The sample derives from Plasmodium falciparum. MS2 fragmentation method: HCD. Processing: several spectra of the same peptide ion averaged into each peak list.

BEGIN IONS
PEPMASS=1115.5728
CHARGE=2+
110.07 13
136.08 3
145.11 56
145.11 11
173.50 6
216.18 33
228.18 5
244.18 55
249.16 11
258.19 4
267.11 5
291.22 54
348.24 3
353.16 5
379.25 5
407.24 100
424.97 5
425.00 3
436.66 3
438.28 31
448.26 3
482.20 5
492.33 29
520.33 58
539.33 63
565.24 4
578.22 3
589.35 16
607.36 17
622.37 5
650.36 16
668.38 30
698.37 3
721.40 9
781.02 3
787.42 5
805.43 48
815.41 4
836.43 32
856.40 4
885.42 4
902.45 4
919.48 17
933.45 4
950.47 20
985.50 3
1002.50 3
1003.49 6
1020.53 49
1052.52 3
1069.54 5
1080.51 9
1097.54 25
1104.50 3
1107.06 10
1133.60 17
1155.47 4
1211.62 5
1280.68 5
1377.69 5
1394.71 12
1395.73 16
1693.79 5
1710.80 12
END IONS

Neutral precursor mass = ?
2229.131 Da, the result of (m/z minus 1.00728) times 2.

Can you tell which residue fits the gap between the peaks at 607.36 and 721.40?
The interval measures 114.04 and matches asparagine (N), residue mass 114.04.

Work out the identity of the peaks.
291.22 y_1 +K(+144.10), 438.28 y_2 +F, 539.33 y_3 +T, 668.38 y_4 +E, 805.43 y_5 +H, 919.48 y_6 +N, 1020.53 y_7 +T, 1133.60 y_8 +I, 1280.68 y_9 +F, 1394.71 y_10 +N, 244.18 b_1 +(+144.10)-V, 407.24 b_2 +Y, 520.33 b_3 +I, 607.36 b_4 +S, 721.40 b_5 +N, 836.43 b_6 +D, 950.47 b_7 +N, 1097.54 b_8 +F, 650.36 y_4-18, 787.42 y_5-18, 902.45 y_6-17, 1003.49 y_7-17, 1377.69 y_10-17, 1693.79 y_13-17, 589.35 b_4-18, 933.45 b_7-17, 1080.51 b_8-17, 216.18 a_1, 379.25 a_2, 492.33 a_3, 1069.54 a_8, 1107.06 p-17^2, 267.11 internal-HE, 353.16 internal-TNH, 482.20 internal-TNHE, 110.07 imm(H), 136.08 imm(Y), 145.11 whole tag, 1395.73 y_10 isotope

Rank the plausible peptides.
(+144.10)-VYISNDNFITNHETFK(+144.10)
Reliability: 99%
Competing matches: none found

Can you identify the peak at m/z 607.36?
Ion: b_4. m/z: 607.36. Corresponds to the first 4 residues (VYIS), charge 1+.

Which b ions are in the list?
b1, b2, b3, b4, b5, b6, b7 and b8.